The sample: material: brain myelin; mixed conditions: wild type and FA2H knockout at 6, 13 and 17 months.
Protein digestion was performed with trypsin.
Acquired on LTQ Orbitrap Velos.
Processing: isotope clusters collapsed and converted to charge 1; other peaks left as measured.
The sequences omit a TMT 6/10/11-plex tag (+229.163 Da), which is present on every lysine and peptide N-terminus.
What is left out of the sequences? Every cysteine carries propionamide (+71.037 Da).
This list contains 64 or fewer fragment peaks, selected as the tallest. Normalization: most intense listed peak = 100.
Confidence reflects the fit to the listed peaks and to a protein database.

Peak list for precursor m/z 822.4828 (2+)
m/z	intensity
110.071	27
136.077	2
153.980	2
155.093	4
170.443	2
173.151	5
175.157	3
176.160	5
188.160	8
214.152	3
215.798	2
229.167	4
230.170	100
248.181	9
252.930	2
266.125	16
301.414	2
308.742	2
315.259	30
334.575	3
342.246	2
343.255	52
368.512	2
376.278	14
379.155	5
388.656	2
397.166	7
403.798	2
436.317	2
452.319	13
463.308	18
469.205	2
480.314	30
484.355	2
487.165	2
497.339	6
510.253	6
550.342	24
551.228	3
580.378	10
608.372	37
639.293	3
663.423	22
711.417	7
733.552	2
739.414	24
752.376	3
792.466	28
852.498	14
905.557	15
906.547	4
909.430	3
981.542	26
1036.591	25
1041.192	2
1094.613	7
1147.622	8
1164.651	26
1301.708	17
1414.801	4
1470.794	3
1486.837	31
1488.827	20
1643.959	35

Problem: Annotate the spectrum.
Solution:
immonium H 110.071
intact tag 230.170
internal HQ 266.125
a1+ 315.259
b1+ 343.255
y1+ 376.278
internal HQM 397.166
a2+ 452.319
y2+ 463.308
b2+ 480.314
internal HQMI 510.253
y3+ 550.342
a3+ 580.378
b3+ 608.372
y4+ 663.423
a4+ 711.417
b4+ 739.414
y5+ 792.466
b5+ 852.498
y6+ 905.557
b6+ 981.542
y7+ 1036.591
b7+ 1094.613
y8-NH3+ 1147.622
y8+ 1164.651
y9+ 1301.708
p+ 1643.959

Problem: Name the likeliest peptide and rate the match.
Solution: LHQMIELSSK
Probability: 99%

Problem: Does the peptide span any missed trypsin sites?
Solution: None.

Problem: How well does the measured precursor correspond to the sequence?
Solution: The calculated m/z comes out at 822.4814, for an error of +1.7 ppm.

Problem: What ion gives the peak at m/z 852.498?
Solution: m/z 852.498 represents b5+, namely the first 5 residues (LHQMI), charge 1+.